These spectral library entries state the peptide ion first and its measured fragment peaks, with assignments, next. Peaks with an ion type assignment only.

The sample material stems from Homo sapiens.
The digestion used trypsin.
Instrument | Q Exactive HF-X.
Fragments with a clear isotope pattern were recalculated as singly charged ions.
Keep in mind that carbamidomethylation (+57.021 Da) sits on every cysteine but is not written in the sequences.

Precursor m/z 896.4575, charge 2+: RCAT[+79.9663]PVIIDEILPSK
234.145	74	y2+
245.076	41	internal DE
313.188	79	y3-H2O+
317.141	67	b2+
331.198	875	y3+
358.161	56	internal IDE
439.704	36	b7++
444.282	153	y4+
471.214	735	b4-H3PO4+
569.192	67	b4+
569.294	47	b10-H3PO4++
765.312	65	b6+
801.437	32	y7+
878.401	154	b7+
887.948	35	p-NH3++
991.484	77	b8+
1008.531	41	b9-H3PO4+
1106.503	105	b9+
1137.564	103	b10-H3PO4+
1223.728	442	y11+
1235.554	300	b10+
1250.657	52	b11-H3PO4+
1320.644	34	a11+
1348.627	102	b11+
1363.741	357	b12-H3PO4+
1433.720	34	a12+
1461.721	444	b12+
1791.909	999	p+
Probability correct: 99%

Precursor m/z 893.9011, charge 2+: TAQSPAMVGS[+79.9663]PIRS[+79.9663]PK
244.166	293	y2+
301.151	150	b3+
388.184	140	b4+
411.165	122	y3+
679.429	159	y6-H3PO4+
700.313	161	y12++
768.370	106	b8-H2O+
777.404	255	y6+
903.444	238	y8-H3PO4+
1001.422	156	y8+
1002.514	166	y9-H3PO4+
1133.559	157	y10-H3PO4+
1301.645	999	y12-H3PO4+
1388.674	445	y13-H3PO4+
1399.615	230	y12+
1445.675	141	b14-H3PO4+
1596.715	144	y14-H2O+
Probability correct: 99%